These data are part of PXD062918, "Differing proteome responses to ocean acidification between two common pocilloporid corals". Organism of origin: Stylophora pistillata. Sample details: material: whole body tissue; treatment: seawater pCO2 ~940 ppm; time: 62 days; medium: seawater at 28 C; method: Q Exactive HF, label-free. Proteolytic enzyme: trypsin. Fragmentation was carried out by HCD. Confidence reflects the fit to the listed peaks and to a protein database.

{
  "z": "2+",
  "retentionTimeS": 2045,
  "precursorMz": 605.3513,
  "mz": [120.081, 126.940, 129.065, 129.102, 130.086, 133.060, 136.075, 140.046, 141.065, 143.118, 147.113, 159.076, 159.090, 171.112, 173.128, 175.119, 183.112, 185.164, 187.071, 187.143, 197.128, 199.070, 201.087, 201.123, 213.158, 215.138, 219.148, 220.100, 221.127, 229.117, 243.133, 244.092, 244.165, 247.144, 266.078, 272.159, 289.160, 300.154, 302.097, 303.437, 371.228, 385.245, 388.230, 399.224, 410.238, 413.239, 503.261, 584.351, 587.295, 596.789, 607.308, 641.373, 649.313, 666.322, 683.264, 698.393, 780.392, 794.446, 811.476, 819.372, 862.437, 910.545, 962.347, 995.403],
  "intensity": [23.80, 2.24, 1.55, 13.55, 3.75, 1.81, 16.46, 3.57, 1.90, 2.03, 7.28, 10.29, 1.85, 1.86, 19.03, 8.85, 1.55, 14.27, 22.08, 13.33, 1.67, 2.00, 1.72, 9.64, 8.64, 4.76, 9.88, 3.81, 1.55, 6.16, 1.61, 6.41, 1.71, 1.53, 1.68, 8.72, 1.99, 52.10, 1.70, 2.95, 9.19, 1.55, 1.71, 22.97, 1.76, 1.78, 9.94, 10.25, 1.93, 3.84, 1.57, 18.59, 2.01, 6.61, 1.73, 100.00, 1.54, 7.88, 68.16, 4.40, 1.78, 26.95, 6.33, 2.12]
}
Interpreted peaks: y_1 +R at 175.12, y_2 +N at 289.16, y_3 +V at 388.23, y_5 +PV at 584.35, y_6 +G at 641.37, y_7 +G at 698.39, y_8 +I at 811.48, y_9 +V at 910.55, b_2 +GE at 187.07, b_3 +I at 300.15, b_4 +V at 399.22, y_8-NH3 at 794.45, a_2 at 159.08, a_3 at 272.16, a_4 at 371.23, internal IG-CO at 143.12, internal IG at 171.11, internal IV-CO at 185.16, internal PV at 197.13, internal IV at 213.16, internal EI-CO at 215.14, internal EI at 243.13, internal PVVN at 410.24
Proposed peptide: GEIVIGGPVVNR
ID confidence: very strong, 99%
Source protein: long-chain-fatty-acid--CoA ligase (ACSL4, A0A2B4S7N6)
Protein positions: 519-530
Taxon: Stylophora pistillata
Stretches of unproven order: G1-E2, P8-V9